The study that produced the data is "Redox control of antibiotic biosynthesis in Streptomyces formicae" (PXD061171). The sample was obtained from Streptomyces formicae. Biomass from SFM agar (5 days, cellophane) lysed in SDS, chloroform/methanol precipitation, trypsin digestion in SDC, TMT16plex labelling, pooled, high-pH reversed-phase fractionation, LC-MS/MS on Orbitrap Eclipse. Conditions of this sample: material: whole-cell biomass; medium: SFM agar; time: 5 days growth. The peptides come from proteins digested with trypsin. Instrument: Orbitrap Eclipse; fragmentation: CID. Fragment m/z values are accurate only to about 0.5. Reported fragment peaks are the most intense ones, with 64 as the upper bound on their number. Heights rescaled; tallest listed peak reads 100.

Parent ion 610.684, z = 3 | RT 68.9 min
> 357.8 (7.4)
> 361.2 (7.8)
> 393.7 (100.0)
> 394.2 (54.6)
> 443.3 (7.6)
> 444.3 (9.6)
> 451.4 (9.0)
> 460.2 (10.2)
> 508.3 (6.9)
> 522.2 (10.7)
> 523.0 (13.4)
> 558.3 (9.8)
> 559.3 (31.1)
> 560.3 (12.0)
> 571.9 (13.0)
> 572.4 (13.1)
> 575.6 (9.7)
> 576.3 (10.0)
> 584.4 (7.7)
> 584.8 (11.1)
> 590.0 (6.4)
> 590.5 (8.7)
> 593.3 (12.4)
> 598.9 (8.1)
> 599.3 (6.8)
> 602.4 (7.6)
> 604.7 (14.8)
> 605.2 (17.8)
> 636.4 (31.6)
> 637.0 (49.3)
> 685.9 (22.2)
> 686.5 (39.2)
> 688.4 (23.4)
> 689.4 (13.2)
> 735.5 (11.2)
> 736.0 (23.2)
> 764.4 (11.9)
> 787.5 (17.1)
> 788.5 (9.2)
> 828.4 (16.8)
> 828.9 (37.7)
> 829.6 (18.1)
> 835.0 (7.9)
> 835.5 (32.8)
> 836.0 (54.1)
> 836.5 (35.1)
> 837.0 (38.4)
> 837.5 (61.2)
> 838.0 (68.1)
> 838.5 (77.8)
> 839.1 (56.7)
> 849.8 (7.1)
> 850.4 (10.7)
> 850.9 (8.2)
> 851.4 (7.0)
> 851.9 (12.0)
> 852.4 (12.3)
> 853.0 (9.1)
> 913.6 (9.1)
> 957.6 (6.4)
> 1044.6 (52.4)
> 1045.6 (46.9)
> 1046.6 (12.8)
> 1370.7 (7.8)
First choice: (+304.21)-RPLDSGLVEVVGER
Estimated confidence: 0.99
Mods: a TMTpro tag on the N-terminus
Bonds covered: 10 of 13
Taxon: Streptomyces formicae
Neutral mass: 1829.030 Da
Residues whose order the peaks leave open: R1-P2, L3-D4, G6-L7
Fragment annotation: y(3) 361.2 | y(7)++ 394.2 | y(4)-NH3 443.3 | y(4) 460.2 | b(7)++ 522.2 | b(2) 558.3 | y(5) 559.3 | y(5) isotope 560.3 | b(9)++ 636.4 | y(12)++ 637.0 | y(6) 688.4 | y(6) isotope 689.4 | b(11)++ 735.5 | b(12)++ 764.4 | y(7) 787.5 | y(7) isotope 788.5 | b(13)++ 828.9 | b(6)-NH3 913.6 | y(9) 957.6 | y(10) 1044.6 | b(10) 1370.7